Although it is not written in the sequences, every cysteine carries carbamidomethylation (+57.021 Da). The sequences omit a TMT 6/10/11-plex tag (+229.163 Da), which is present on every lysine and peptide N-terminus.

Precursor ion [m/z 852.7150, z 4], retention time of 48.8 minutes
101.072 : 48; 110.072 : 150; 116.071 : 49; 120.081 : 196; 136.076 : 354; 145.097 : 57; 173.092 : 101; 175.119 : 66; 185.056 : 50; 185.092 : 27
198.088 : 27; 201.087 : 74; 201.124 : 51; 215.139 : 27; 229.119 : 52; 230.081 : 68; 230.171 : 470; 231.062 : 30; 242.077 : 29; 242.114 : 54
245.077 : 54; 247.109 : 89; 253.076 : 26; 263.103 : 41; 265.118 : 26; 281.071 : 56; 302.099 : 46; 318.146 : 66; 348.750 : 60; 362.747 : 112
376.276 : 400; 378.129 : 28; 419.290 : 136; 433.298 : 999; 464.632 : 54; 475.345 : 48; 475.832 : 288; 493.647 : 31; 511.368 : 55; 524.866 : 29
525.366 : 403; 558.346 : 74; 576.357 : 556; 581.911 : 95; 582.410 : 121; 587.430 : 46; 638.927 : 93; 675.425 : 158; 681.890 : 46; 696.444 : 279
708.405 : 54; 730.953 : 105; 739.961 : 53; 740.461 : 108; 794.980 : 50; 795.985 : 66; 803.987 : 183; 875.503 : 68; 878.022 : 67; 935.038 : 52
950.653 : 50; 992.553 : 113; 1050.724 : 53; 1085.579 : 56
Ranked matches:
  KHILVINDSQFDDEGVYTAEVE[Methyl]GK 90%
PTMs: methylation on E22
Formula: C144[13C]12H246N33[15N]3O48
Intensity explained: 85%
Protein match: Titin (Ttn, A2ASS6)
Location: 13327-13350
Species: Mus musculus
Order taken from the database: F11-D12, E14-G15, V16-T18, A19-E20
Ion assignments: imm(Q) 101.072, imm(H) 110.072, imm(F) 120.081, imm(Y) 136.076, int(TA-CO) 145.097, int(TA) 173.092, int(AE) 201.087, int(EV-CO) 201.124, int(EV) 229.119, whole tag 230.171, int(DD) 231.062, int(DE) 245.077, int(YT-H2O) 247.109, int(FD) 263.103, int(YT) 265.118, int(DEG) 302.099, b2++ 362.747, y1 376.276, int(FDD) 378.129, b3++ 419.290, y2 433.298, b8+++ 464.632, b4++ 475.832, b9+++ 493.647, b5++ 525.366, y3-H2O 558.346, y3 576.357, b6++ 581.911, b6++ M+1 582.410, b1 587.430, b7++ 638.927, y4 675.425, b8++ 696.444, b9-H2O++ 730.953, b9++ 739.961, b10-H2O++ 794.980, b10++ 803.987, y6 875.503, b12++ 935.038, b4 950.653, b13++ 992.553, b15++ 1085.579

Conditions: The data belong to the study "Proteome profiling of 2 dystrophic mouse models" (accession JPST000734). Species sampled: Mus musculus. Proteins were proteolysed with trypsin. Spectra were acquired by HCD fragmentation; the instrument was Q Exactive.